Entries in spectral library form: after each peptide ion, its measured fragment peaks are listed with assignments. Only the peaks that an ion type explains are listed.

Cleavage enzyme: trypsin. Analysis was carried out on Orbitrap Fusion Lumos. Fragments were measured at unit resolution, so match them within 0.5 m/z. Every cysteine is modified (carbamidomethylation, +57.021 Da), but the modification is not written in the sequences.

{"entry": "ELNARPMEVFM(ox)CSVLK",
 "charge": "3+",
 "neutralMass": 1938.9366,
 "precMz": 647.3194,
 "ms2": [[102.14,129,"a1"],[120.16,730,"imm(F)"],[129.13,310,"y1-H2O"],[147.14,513,"y1"],[215.16,999,"a2"],[243.07,250,"b2"],[260.16,288,"y2"],[357.26,91,"b3"],[359.27,137,"y3"],[446.22,179,"y4"],[566.26,377,"b5-H2O"],[567.14,153,"b5-H2O isotope"],[606.32,251,"y5"],[753.28,347,"y6"],[792.77,314,"y13^2+"],[849.73,453,"y14^2+"],[900.42,305,"y7"],[901.44,185,"y7 isotope"],[923.39,451,"b8-H2O"],[924.51,258,"b8-H2O isotope"],[941.43,212,"b8"]]}
Confidence in the match: secure

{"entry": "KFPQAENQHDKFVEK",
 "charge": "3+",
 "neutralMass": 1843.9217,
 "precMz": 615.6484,
 "ms2": [[110.09,32,"imm(H)"],[120.07,127,"imm(F)"],[129.10,999,"y1-H2O"],[147.12,139,"y1"],[258.20,260,"b2-H2O"],[276.15,309,"y2 or b2"],[356.20,61,"b3-NH3"],[373.13,22,"b3"],[375.21,125,"y3"],[523.91,220,"y13^3+ or b13^3+"],[598.32,129,"b10^2+"],[672.58,185,"y11^2+"],[728.08,160,"y12-H2O^2+"],[736.98,41,"y12^2+"],[765.47,57,"y6"],[785.42,562,"y13^2+ or b13^2+"],[858.90,46,"y14^2+"]]}
Confidence in the match: secure

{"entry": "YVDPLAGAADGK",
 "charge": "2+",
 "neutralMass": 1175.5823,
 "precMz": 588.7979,
 "ms2": [[129.14,44,"y1-H2O"],[147.11,37,"y1"],[204.18,154,"y2"],[235.14,999,"a2"],[263.16,278,"b2"],[319.17,58,"y3"],[378.16,158,"b3"],[390.16,153,"y4"],[400.30,146,"y9^2+"],[461.24,88,"y5"],[500.26,24,"y6-H2O"],[518.19,362,"y6"],[702.34,166,"y8"],[781.35,101,"y9-H2O"],[782.22,11,"y9-H2O isotope"],[799.39,710,"y9"],[896.35,51,"y10-H2O"],[897.27,13,"y10-H2O isotope"],[914.36,295,"y10"]]}
Confidence in the match: secure